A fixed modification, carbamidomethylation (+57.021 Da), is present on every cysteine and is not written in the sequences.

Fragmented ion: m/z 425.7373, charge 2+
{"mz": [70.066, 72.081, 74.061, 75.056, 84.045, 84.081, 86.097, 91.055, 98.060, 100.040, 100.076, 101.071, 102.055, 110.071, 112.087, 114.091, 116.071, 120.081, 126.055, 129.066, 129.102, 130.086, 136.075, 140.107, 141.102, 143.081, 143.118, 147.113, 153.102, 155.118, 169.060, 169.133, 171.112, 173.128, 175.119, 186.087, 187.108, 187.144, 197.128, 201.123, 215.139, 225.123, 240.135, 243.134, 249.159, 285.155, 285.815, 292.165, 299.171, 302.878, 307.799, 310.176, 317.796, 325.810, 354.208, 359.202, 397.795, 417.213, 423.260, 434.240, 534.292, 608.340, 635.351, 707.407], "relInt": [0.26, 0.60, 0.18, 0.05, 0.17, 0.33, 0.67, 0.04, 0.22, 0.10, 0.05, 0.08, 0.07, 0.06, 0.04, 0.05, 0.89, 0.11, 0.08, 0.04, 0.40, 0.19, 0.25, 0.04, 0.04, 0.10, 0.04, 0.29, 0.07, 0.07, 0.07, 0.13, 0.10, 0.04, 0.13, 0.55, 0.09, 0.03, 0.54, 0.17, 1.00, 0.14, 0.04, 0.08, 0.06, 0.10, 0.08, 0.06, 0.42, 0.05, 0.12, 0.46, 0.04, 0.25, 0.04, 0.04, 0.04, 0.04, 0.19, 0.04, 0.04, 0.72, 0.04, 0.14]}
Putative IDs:
#1 (+42.01)-TVGQLYK [strong]
Modified residues: acetylation on the N-terminus | Formula: C39H63N9O12 | Precursor mass error: +0.5 ppm | Matched intensity: 69% | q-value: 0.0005 | Precursor neutral mass: 849.460 Da
Peak identities:
* 215.139 = a2
* 116.071 = a1
* 608.340 = y5
* 86.097 = imm(L/I)
* 72.081 = imm(V)
* 186.087 = GQ internal
* 310.176 = y2
* 299.171 = GQL internal
* 129.102 = y1-H2O
* 84.081 = imm(K-NH3)
* 147.113 = y1
* 136.075 = imm(Y)
* 423.260 = y3
* 130.086 = y1-NH3
* 74.061 = imm(T)
* 84.045 = imm(Q-NH3)
* 707.407 = y6
* 225.123 = b2-H2O
* 285.155 = VGQ internal
* 243.134 = b2
* 101.071 = imm(Q)
* 292.165 = y2-H2O
* 534.292 = y4-NH3
* 354.208 = y6 2+

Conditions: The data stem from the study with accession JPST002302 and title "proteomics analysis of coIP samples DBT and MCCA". The material is from Mus musculus. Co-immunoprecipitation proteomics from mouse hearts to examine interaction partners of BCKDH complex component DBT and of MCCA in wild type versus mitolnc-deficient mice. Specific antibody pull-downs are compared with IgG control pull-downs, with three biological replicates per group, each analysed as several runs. Experimental condition: genotype: wild type; treatment: IgG control pull-down. Digestion was done with trypsin. The spectra come from Q Exactive, and fragmentation was by HCD.